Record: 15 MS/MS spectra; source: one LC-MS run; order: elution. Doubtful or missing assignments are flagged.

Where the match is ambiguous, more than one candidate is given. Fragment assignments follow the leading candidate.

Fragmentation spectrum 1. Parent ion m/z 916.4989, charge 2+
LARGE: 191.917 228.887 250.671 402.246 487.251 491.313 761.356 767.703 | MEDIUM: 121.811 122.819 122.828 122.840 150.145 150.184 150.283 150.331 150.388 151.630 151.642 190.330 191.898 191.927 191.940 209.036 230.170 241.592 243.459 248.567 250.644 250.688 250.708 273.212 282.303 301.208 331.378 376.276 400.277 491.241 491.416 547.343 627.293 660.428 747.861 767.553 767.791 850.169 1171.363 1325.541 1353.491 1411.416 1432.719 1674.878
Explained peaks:
402.246: y4
1432.719: y14
301.208: b1
400.277: b2
547.343: b3
660.428: b4
273.212: a1
230.170: cleaved tag
Putative peptide: [TMT6plex]-AVFLNASPNTAN[Deamidated]GGLR (low, 55%)

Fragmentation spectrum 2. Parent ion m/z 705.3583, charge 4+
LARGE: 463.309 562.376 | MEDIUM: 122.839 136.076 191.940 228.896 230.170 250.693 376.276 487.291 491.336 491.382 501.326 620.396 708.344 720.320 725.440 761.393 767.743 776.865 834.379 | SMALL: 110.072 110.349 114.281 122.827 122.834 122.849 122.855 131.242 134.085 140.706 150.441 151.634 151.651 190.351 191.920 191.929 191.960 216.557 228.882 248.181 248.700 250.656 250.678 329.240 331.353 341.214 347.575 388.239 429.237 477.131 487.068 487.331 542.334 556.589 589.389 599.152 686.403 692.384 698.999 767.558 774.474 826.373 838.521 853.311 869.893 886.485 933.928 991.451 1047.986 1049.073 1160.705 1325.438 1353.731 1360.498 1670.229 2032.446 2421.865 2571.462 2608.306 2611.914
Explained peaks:
376.276: y1
463.309: y2
562.376: y3
725.440: y4
838.521: y5
388.239: b2
501.326: b3
686.403: b5
886.485: b7
720.320: b11^2+
776.865: b12^2+
834.379: b13^2+
869.893: b14^2+
933.928: b15^2+
110.072: H immonium
136.076: Y immonium
230.170: cleaved tag
Putative peptide: [TMT6plex]-SAIANAEHNYDLDAQNLYVSK[TMT6plex] with an aluminium ion in place of three protons (+23.958 Da) (unlocalised) (high, 90%)

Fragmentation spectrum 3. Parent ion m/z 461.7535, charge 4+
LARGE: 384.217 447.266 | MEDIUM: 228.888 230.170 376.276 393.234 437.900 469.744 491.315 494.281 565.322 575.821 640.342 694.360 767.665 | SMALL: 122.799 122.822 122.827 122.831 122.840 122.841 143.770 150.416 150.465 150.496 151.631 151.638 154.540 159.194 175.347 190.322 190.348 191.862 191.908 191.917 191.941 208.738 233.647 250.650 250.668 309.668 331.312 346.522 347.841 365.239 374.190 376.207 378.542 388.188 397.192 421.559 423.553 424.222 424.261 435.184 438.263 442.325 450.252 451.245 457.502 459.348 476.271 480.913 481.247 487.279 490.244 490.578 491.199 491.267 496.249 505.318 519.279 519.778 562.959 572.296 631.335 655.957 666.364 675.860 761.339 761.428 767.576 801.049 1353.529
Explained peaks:
376.276: y1
469.744: y6^2+
519.279: y7^2+
575.821: y8^2+
640.342: y9^2+
675.860: y10^2+
393.234: b1
494.281: b2
565.322: b3
694.360: b4
631.335: y9-18^2+
476.271: b2-18
365.239: a1
666.364: a4
230.170: cleaved tag
Putative peptide: [TMT6plex]-YTAEIVPLNAEK[TMT6plex] and a calcium ion in place of two protons (+37.947 Da), position not fixed by the fragments (high, 90%)

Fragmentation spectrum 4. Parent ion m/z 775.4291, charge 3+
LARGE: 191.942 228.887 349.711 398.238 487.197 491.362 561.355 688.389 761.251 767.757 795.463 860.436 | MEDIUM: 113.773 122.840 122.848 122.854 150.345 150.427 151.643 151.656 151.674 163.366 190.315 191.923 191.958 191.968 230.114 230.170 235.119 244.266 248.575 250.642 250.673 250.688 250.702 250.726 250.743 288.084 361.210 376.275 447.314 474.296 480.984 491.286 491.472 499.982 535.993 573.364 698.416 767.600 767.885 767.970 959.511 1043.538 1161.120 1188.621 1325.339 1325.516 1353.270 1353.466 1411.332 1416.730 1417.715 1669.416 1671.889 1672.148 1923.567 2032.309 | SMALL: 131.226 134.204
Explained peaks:
376.275: y1
447.314: y2
561.355: y3
698.416: y4
349.711: y4^2+
795.463: y5
398.238: y5^2+
361.210: b1
474.296: b2
573.364: b3
688.389: b4
860.436: b6
959.511: b7
1188.621: b9
1416.730: b11
1043.538: b8-17
288.084: internal N[Deamidated]GD
230.170: cleaved tag
Putative peptide: [TMT6plex]-MIVN[Deamidated]GDVTQIDLPHNAK[TMT6plex] (very high, 99%)
Bond coverage: 13 of 16 | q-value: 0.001

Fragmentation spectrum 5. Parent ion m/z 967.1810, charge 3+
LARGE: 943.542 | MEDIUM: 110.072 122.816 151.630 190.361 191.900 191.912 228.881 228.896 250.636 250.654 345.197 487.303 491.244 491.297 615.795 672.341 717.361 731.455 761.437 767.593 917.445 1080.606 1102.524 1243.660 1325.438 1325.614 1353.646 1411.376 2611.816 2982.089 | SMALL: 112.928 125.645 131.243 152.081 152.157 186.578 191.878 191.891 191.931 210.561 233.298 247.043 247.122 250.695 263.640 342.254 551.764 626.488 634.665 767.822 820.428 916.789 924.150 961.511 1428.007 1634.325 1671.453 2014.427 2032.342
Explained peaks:
731.455: y4
943.542: y6
1080.606: y7
1243.660: y8
345.197: b1
717.361: b5
917.445: b7
1102.524: b9
487.303: y2-17
961.511: prec-17^3+
110.072: H immonium
Putative peptide: [TMT6plex]-N[Deamidated]GDTVAEGQQLLTVYHPDVQQK[TMT6plex] (high, 90%)
Bond coverage: 8 of 21 | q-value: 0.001

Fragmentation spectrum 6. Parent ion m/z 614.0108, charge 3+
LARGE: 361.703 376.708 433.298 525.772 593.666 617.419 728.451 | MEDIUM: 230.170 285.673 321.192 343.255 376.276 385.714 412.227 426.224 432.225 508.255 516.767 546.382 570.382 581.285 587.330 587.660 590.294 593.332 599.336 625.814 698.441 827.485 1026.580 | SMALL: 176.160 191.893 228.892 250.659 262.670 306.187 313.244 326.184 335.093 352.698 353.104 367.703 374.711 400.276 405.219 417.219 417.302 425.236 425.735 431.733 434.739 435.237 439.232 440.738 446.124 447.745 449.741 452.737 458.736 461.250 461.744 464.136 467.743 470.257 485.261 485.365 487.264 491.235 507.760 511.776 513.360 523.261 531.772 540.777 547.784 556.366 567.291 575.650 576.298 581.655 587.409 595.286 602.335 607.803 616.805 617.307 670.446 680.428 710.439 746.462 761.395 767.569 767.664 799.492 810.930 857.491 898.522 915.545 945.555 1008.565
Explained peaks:
376.276: y1
433.298: y2
546.382: y3
617.419: y4
385.714: y5^2+
449.741: y6^2+
485.261: y7^2+
343.255: b1
400.276: b2
513.360: b3
376.708: y5-18^2+
440.738: y6-18^2+
540.777: y8-18^2+
485.365: a3
335.093: internal AQE[Cation:Al]-18
353.104: internal AQE[Cation:Al]
230.170: cleaved tag
Putative peptide: [TMT6plex]-LGLTQEAQEALGK[TMT6plex] plus an aluminium ion in place of three protons (+23.958 Da), site not determined (high, 90%)

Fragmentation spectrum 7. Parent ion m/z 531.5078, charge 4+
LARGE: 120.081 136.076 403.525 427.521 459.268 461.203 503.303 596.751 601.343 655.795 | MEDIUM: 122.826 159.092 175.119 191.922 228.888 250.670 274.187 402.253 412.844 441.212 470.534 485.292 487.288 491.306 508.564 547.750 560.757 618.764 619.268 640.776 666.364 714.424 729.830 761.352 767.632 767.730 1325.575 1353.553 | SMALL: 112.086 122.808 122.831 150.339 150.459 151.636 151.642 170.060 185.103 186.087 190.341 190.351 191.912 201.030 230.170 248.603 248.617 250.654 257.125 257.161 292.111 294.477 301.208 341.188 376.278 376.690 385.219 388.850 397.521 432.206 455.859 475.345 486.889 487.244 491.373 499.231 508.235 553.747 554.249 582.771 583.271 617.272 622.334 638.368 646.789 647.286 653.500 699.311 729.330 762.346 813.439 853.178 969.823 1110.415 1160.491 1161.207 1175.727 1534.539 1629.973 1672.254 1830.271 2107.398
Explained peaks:
175.119: y1
274.187: y2
459.268: y4
601.343: y6
714.424: y7
441.212: y8^2+
655.795: y11^2+
729.330: y12^2+
301.208: b1
402.253: b2
503.303: b3
666.364: b4
813.439: b5
257.161: y2-17
385.219: y3-17
432.206: y8-18^2+
553.747: y10-18^2+
646.789: y11-18^2+
647.286: y11-17^2+
485.292: b3-18
638.368: a4
257.125: internal AGQ
112.086: R-17 immonium
120.081: F immonium
136.076: Y immonium
159.092: W immonium
230.170: cleaved tag
554.249: y10-18^2+ M+1
729.830: y12^2+ M+1
Putative peptide: [TMT6plex]-ATTYFWQDELAAGQVR + a calcium ion in place of two protons (+37.947 Da) (site open) (high, 90%)

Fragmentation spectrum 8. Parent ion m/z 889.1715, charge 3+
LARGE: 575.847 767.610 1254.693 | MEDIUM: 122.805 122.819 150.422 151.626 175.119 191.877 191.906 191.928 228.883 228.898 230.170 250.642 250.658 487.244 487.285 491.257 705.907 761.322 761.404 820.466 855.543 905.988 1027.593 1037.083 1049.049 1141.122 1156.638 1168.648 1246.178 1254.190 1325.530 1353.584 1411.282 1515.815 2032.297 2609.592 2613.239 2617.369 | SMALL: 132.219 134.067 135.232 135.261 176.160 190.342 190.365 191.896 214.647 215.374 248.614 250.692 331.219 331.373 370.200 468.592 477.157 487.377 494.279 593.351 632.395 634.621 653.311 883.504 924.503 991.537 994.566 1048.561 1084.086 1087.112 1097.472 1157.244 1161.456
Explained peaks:
175.119: y1
855.543: y8
1027.593: y10
1156.638: y11
1515.815: y14
1037.083: y17^2+
331.219: b1
494.279: b2
593.351: b3
575.847: b6^2+
705.907: b8^2+
905.988: b12^2+
883.504: prec-17^3+
230.170: cleaved tag
Putative peptide: [TMT6plex]-TYVAEK[TMT6plex]PYVEGN[Deamidated]GLNALIVR (high, 90%)
Bond coverage: 9 of 19 | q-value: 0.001

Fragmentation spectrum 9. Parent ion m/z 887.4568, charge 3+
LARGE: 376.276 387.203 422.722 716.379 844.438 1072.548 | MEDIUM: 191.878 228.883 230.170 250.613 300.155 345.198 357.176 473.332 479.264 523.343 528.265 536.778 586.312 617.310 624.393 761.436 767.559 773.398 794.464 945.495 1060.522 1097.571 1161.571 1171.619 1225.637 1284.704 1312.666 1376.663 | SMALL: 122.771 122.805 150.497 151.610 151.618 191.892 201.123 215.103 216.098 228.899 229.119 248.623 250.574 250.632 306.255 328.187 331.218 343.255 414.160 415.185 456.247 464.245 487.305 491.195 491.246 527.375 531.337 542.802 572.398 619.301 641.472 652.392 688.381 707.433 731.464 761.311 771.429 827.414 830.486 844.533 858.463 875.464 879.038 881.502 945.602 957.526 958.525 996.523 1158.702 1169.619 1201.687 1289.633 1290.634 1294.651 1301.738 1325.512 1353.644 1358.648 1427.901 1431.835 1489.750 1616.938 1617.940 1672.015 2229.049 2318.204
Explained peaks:
376.276: y1
523.343: y2
624.393: y3
771.429: y4
858.463: y5
945.495: y6
1060.522: y7
1161.571: y8
1289.633: y10
1376.663: y11
1489.750: y12
345.198: b1
617.310: b4
716.379: b5
773.398: b6
844.438: b7
957.526: b8
1072.548: b9
1171.619: b10
1284.704: b11
707.433: y4-64
794.464: y5-64
464.245: y6-18^2+
996.523: y7-64
1097.571: y8-64
1225.637: y10-64
1312.666: y11-64
1358.648: y11-18
827.414: b7-17
688.381: a5
216.098: internal SGA
300.155: internal AID
328.187: internal IDV
357.176: internal GAID
230.170: cleaved tag
958.525: b8 M+1
1290.634: y10 M+1
Putative peptide: [TMT6plex]-N[Deamidated]GTNVGAIDVISGATDSSM[Oxidation]TFK[TMT6plex] (high, 95%)
Bond coverage: 18 of 21 | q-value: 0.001

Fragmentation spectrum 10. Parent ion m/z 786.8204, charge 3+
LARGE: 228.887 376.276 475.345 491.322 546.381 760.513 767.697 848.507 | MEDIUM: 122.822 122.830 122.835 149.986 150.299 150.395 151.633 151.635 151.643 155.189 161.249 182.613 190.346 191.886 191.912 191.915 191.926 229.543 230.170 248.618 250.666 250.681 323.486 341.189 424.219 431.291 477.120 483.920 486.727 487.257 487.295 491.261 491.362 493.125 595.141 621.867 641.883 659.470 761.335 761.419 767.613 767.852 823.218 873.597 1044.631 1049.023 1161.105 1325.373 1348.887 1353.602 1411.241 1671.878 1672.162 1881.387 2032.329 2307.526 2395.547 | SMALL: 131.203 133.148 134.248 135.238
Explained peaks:
376.276: y1
475.345: y2
546.381: y3
659.470: y4
760.513: y5
873.597: y6
848.507: b5
1044.631: b7
621.867: b9^2+
230.170: cleaved tag
Putative peptide: TEFLK[TMT6plex]PVPTGSVLTLAVK[TMT6plex] (very high, 99%)
Bond coverage: 9 of 17 | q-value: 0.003

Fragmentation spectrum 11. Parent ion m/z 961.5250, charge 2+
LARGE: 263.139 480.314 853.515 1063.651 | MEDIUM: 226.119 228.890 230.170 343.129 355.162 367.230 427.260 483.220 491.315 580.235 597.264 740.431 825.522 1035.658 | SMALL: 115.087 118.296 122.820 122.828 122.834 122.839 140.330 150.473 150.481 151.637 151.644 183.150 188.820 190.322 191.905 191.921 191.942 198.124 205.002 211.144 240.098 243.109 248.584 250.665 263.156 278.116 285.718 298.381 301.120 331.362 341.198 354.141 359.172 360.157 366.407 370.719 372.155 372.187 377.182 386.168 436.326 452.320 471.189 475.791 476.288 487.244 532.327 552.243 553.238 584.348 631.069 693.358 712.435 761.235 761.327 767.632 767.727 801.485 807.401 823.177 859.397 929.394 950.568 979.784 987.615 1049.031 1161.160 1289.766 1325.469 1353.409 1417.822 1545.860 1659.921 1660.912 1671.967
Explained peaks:
263.139: y2
377.182: y3
859.397: y7
367.230: b1
480.314: b2
740.431: b4
853.515: b5
950.568: b6
1063.651: b7
532.327: b7^2+
1545.860: b11
1659.921: b12
359.172: y3-18
360.157: y3-17
452.320: a2
712.435: a4
825.522: a5
1035.658: a7
183.150: internal LP-28
198.124: internal PQ-28
211.144: internal LP
226.119: internal PQ
243.109: internal QN
354.141: internal EQN-18
355.162: internal PQE
372.155: internal EQN
386.168: internal QEQ
483.220: internal PQEQ
584.348: internal PYLPL
597.264: internal PQEQN
693.358: internal PLPQEQ
230.170: cleaved tag
1660.912: b12 M+1
Putative peptide: [TMT6plex]-HLPYLPLPQEQNPF (very high, 99%)
Bond coverage: 8 of 13 | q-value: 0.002

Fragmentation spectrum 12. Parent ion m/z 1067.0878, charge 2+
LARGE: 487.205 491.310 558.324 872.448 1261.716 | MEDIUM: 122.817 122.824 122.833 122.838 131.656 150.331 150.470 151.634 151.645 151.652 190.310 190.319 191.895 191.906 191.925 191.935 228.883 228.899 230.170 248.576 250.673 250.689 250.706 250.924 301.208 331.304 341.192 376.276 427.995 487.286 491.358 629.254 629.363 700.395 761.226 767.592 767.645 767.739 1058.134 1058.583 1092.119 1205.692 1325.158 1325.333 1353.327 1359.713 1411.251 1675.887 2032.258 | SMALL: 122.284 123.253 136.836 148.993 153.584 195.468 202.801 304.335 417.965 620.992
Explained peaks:
1261.716: y11
301.208: b1
487.286: b2
558.324: b3
629.363: b4
700.395: b5
872.448: b7
1359.713: y12-17
1058.583: prec-17^2+
230.170: cleaved tag
Putative peptide: [TMT6plex]-AWAAAGN[Deamidated]GPVLIETLTYR (low, 60%)

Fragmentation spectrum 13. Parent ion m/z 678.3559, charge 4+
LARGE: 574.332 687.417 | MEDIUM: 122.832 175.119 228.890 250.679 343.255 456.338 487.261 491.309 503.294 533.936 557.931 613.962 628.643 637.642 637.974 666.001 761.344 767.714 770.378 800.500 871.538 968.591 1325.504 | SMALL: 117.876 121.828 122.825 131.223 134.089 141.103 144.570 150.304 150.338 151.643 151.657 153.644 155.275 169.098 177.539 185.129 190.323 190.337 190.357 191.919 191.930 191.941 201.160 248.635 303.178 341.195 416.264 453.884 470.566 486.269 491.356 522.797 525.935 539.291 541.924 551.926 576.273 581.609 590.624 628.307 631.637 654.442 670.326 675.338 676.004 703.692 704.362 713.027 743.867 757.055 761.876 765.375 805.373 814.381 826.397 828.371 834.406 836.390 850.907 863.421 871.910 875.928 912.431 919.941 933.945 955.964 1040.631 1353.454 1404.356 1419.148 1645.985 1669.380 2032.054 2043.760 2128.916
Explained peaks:
175.119: y1
303.178: y2
416.264: y3
503.294: y4
574.332: y5
687.417: y6
800.500: y7
871.538: y8
968.591: y9
770.378: y14^2+
834.406: y15^2+
343.255: b1
456.338: b2
654.442: b4
486.269: y4-17
875.928: y16-18^2+
Putative peptide: [TMT6plex]-LIPTSSNTQAEFDAPALLASIQR and a calcium ion in place of two protons (+37.947 Da), position not fixed by the fragments (high, 90%)

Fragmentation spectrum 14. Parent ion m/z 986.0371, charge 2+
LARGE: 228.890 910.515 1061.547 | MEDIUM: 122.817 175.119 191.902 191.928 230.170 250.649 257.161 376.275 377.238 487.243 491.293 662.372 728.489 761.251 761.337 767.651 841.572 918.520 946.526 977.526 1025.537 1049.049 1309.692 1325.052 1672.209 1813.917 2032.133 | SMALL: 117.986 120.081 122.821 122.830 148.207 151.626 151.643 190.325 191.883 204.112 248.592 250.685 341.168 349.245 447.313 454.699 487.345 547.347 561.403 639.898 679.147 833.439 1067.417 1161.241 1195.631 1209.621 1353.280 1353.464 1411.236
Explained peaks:
175.119: y1
910.515: y8
1025.537: y9
1309.692: y12
377.238: b1
547.347: b3
662.372: b4
833.439: b6
946.526: b7
1061.547: b8
257.161: y2-17
349.245: a1
918.520: a7
977.526: prec-17^2+
120.081: F immonium
230.170: cleaved tag
Putative peptide: [TMT6plex]-FGLDNGIN[Deamidated]FIAASFVR (very high, 99%)
Bond coverage: 7 of 15 | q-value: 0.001

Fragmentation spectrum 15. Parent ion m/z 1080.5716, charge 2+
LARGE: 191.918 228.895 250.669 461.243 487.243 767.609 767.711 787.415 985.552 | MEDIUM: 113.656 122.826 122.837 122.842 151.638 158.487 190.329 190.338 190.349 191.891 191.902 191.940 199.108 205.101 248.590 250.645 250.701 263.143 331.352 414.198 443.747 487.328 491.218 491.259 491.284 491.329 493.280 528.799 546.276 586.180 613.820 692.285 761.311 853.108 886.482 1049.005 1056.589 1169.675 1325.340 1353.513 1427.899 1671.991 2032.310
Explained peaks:
263.143: y2
461.243: y4
546.276: b3
787.415: b5
886.482: b6
985.552: b7
1056.589: b8
1169.675: b9
Putative peptide: [TMT6plex]-SNDIQVVAINDLTSPTML (high, 90%)
Bond coverage: 8 of 17 | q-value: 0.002

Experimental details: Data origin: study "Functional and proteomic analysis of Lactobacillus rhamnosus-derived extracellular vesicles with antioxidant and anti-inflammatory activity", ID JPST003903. The sample was obtained from Lacticaseibacillus rhamnosus. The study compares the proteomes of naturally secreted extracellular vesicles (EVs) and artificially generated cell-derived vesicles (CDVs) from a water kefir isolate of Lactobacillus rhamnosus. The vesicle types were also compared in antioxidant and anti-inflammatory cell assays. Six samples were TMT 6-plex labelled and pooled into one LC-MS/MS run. Sample details: strain: BS-Pro-8 (KCTC 15876BP); material: bacterial vesicles (extracellular vesicles and cell-derived vesicles, pooled); method: TMT 6-plex, nano-LC C18, Orbitrap Exploris 480; tmt channels: extracellular vesicles and cell-derived vesicles. Digestion of the proteins employed trypsin. Fragmented by HCD.